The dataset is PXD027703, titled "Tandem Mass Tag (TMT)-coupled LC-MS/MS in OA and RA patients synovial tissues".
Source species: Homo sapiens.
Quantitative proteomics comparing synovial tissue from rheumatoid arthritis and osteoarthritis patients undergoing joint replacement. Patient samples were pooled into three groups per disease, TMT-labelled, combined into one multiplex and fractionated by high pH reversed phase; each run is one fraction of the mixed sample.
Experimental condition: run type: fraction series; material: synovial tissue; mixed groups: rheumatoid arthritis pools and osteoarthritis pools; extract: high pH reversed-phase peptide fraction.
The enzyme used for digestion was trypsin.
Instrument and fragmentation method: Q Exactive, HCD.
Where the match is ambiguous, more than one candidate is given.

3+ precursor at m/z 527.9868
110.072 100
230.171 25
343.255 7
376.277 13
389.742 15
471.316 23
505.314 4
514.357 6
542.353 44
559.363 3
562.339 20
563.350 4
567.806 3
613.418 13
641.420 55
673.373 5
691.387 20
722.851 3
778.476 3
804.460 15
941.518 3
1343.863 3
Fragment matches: 110.072 immonium H; 230.171 whole tag; 343.255 b1; 376.277 y1; 389.742 b5^2+; 471.316 b2; 505.314 y2; 514.357 a3; 542.353 b3; 562.339 y3; 641.420 b4; 673.373 y4-H2O; 691.387 y4; 778.476 b5; 804.460 y5; 941.518 y6
Candidate sequences:
1. (+229.16)-LQAVHLEGEK(+229.16) [very strong]
PTMs: a TMT 6/10/11-plex tag on the N-terminus and a TMT 6/10/11-plex tag on K10
Backbone bonds with an ion: 9 of 9
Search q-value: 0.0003
Protein match: Myomesin-2 (MYOM2, P54296)
Location: 486-495
Organism: Homo sapiens
Measured neutral mass: 1580.939 Da
Residues whose order the peaks leave open: none